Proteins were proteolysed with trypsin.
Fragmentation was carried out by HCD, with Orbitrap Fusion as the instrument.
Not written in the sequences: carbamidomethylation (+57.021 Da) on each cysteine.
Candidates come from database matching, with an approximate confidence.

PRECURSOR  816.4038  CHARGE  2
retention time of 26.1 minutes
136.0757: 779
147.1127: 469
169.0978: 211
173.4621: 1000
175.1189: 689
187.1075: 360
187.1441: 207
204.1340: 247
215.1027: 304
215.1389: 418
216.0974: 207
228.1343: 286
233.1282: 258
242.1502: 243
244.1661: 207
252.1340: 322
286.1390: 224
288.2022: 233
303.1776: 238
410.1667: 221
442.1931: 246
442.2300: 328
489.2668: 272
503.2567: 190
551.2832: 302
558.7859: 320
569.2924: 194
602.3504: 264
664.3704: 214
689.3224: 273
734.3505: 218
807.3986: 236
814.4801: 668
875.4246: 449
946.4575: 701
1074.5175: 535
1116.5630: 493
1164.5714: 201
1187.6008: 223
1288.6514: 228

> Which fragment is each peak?
ion	m/z
y1	175.12
y2	303.18
y4	503.26
y6	689.32
y8	875.42
y9	946.46
y10	1074.52
y11	1187.60
y12	1288.65
b2	216.10
prec-H2O++	807.40
int. VAD	286.14

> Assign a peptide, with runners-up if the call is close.
QSQTLQASVADAEQR
Posterior probability: 0.99